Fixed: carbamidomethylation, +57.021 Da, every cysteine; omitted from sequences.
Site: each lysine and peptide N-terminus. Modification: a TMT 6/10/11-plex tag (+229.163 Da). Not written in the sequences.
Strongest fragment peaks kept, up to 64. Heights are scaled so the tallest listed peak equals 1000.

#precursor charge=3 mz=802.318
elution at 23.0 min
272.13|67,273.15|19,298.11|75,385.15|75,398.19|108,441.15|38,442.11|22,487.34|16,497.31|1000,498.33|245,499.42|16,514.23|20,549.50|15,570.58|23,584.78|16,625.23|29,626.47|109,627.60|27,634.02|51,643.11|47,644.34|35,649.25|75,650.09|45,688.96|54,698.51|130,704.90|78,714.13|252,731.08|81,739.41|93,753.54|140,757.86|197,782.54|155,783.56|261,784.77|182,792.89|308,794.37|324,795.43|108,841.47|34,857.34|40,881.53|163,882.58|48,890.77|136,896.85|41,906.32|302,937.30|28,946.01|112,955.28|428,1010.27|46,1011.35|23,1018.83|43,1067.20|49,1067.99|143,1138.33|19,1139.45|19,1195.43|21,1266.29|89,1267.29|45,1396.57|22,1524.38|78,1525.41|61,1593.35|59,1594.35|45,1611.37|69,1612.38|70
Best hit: AADS[+79.9663]SDS[+79.9663]DGAEESPAEPGAPR
Confidence: 40%
Not ruled out: AADSS[+79.9663]DS[+79.9663]DGAEESPAEPGAPR (confidence 35%); AADS[+79.9663]S[+79.9663]DSDGAEESPAEPGAPR (confidence 25%)
Too few site-determining ions to place the modification firmly.
Measured neutral mass: 2403.932 Da
Ions assigned (best match): y2 = 272.13, y8++ = 398.19, y9++ = 441.15, b3 = 487.34, y5 = 497.31, y5 isotope = 498.33, y11++ = 570.58, y6 = 626.47, y6 isotope = 627.60, b11-H3PO4++ = 649.25, b11++ = 698.51, b12-H3PO4++ = 714.13, y8 = 794.37, y8 isotope = 795.43, b15-H3PO4++ = 841.47, y9 = 881.53, y9 isotope = 882.58, b15++ = 890.77, b16-H3PO4++ = 906.32, b16-H2O++ = 946.01, b16++ = 955.28, b8 = 1138.33, y11 = 1139.45, b9 = 1195.43, b10 = 1266.29, b10 isotope = 1267.29, b12 = 1524.38, b12 isotope = 1525.41, b13 = 1611.37, b13 isotope = 1612.38

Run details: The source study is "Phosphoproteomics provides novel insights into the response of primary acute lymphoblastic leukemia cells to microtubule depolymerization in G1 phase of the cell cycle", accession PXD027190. The sample was sourced from Homo sapiens. Sample details: strain: ALL-5 primary acute lymphoblastic leukemia cells; material: cells (G1 phase, elutriated); health: acute lymphoblastic leukemia; medium: Iscove's Modified Dulbecco's Medium with supplements; extract: phosphopeptide enriched (TiO2 and Fe-NTA). Proteolysis was carried out with trypsin. Acquisition instrument: Orbitrap Fusion Lumos. Fragment m/z values are accurate only to about 0.5.